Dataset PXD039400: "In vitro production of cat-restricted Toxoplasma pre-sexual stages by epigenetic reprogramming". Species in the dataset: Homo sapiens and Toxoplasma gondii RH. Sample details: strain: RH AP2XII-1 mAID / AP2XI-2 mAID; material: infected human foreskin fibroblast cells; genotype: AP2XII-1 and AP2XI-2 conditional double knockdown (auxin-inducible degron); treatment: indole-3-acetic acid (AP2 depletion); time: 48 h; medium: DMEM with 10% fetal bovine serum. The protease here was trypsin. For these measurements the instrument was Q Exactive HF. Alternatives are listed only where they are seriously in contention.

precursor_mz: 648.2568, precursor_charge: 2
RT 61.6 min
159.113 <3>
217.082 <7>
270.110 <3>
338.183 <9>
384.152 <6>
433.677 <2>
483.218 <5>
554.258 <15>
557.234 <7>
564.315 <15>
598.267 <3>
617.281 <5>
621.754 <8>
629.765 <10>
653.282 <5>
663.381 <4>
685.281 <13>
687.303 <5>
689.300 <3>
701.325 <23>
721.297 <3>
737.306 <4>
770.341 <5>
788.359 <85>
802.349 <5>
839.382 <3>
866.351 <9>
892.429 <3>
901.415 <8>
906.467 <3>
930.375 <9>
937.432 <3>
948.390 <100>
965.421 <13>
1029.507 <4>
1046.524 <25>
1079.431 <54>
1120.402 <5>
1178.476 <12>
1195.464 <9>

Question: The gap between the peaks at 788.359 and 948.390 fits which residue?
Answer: A gap of 160.031 fits cysteine (C) with carbamidomethylation, residue mass 160.031.

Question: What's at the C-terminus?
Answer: Arginine, written R.

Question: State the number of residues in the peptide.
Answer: Residue count: 10.

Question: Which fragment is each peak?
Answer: 217.082 (b2), 338.183 (y2), 554.258 (y4), 701.325 (y5), 770.341 (y6-H2O), 788.359 (y6), 930.375 (y7-H2O), 948.390 (y7), 1079.431 (y8)

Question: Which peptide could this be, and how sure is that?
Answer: TDMC[Carbamidomethyl]SFSEYR
Certainty: firm
Apparently also in the isolation window: SVEM[Oxidation]HHEVM[Oxidation]EQAVPGDNVGFNVK (4+, m/z 647.05): 564.315 (y5), 663.381 (y6), 737.306 (b6), 866.351 (b7), 965.421 (b8), 1046.524 (y10)